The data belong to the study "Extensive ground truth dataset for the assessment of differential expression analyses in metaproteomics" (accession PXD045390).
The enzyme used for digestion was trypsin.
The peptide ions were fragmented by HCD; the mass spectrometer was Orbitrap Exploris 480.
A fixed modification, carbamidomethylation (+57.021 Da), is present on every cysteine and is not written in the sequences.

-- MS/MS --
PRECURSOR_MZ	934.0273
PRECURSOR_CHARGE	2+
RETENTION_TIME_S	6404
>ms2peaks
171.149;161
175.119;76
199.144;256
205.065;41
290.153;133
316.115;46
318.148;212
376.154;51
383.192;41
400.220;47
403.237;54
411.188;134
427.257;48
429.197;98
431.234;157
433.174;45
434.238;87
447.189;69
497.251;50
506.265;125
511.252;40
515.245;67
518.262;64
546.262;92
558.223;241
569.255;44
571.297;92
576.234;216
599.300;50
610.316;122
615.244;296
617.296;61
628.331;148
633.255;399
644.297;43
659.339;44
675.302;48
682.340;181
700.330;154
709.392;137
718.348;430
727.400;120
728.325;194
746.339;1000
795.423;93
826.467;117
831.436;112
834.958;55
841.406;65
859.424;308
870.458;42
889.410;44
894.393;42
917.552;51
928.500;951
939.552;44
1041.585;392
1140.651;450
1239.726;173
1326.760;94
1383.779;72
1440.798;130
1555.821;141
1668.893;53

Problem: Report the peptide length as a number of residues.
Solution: 18 residues long.

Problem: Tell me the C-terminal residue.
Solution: Arginine (R).

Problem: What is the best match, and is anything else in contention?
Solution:
1. VVLDGGSVVLPIFHSTAR [99%]

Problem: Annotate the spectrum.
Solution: 175.119 = y1 | 434.238 = y4 | 571.297 = y5 | 928.500 = y8 | 1041.585 = y9 | 1140.651 = y10 | 1239.726 = y11 | 1326.760 = y12 | 1383.779 = y13 | 1440.798 = y14 | 1555.821 = y15 | 1668.893 = y16 | 834.958 = y16++ | 199.144 = b2 | 427.257 = b4 | 628.331 = b7 | 727.400 = b8 | 826.467 = b9 | 939.552 = b10 | 610.316 = b7-H2O | 709.392 = b8-H2O | 171.149 = a2